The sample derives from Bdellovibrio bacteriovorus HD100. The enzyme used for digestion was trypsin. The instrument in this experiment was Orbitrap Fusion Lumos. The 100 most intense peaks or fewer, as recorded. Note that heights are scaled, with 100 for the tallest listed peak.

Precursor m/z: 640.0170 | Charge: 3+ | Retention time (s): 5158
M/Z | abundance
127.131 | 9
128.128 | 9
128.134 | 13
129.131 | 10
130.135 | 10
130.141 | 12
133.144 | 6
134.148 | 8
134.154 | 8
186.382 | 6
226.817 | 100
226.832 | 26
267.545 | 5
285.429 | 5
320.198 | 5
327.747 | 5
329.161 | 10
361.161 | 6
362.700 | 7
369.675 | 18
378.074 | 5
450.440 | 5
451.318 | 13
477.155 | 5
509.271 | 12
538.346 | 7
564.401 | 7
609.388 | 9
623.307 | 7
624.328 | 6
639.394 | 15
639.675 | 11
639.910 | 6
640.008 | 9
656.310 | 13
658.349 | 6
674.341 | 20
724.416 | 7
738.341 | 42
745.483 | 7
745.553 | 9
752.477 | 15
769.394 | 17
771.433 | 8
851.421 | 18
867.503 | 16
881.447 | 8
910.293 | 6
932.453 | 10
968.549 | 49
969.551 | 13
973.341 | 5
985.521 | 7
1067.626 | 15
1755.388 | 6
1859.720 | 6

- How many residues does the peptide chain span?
  14 residues long.

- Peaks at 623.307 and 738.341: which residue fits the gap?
  Between the peaks lies a gap of 115.034, matching aspartate (D), for which the residue mass is 115.027.

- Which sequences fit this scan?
  (tmtpro)-GM(ox)NDLVTDITHLIR
Confidence: 99%

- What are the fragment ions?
  538.35,y(4)
320.20,y(5)²⁺ +T
752.48,y(6) +I
867.50,y(7) +D
968.55,y(8) +T
1067.63,y(9) +V
509.27,b(2) +(tmtpro)-GM(ox)
623.31,b(3) +N
738.34,b(4) +D
851.42,b(5) +L
674.34,b(4)-CH4SO
127.13,tag reporter
128.13,tag reporter
128.13,tag reporter
129.13,tag reporter
130.14,tag reporter
130.14,tag reporter
133.14,tag reporter
134.15,tag reporter
134.15,tag reporter
969.55,y(8) isotope